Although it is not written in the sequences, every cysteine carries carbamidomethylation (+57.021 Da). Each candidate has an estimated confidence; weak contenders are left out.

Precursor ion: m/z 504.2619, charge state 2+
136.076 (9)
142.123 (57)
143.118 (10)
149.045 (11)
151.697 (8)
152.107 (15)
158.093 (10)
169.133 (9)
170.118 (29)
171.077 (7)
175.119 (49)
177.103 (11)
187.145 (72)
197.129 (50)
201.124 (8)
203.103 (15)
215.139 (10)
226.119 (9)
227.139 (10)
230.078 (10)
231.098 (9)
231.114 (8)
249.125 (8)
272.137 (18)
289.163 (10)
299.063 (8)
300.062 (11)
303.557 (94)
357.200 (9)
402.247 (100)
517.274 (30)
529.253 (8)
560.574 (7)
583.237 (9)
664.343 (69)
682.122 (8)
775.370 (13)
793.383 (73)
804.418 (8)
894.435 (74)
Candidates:
* ITEFDLNR (secure)
PTMs: none; Molecular formula: C44H70N12O15; Calculated mass: 1006.5084 Da; Error: +0.9 ppm; Intensity explained: 61%; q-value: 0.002; Source protein: Coagulation factor IX (F9, F6RFT9); Residues: 215-222; Protein's organism: Equus caballus; Precursor neutral mass: 1006.509 Da; Specificity: one end was not made by the enzyme
Labelled peaks: {"y1-NH3+": 158.09, "y1+": 175.12, "a2+": 187.15, "b2-H2O+": 197.13, "int TE-CO": 203.10, "b2+": 215.14, "int TE": 231.10, "y2-NH3+": 272.14, "y2+": 289.16, "y3+": 402.25, "y4+": 517.27, "y5+": 664.34, "y6-H2O+": 775.37, "y6+": 793.38, "y7+": 894.44}

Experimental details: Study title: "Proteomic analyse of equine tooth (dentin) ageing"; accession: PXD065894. Sample origin: Equus caballus. Conditions of this sample: material: dentin. The digest was prepared with trypsin. Instrument used: Q Exactive HF.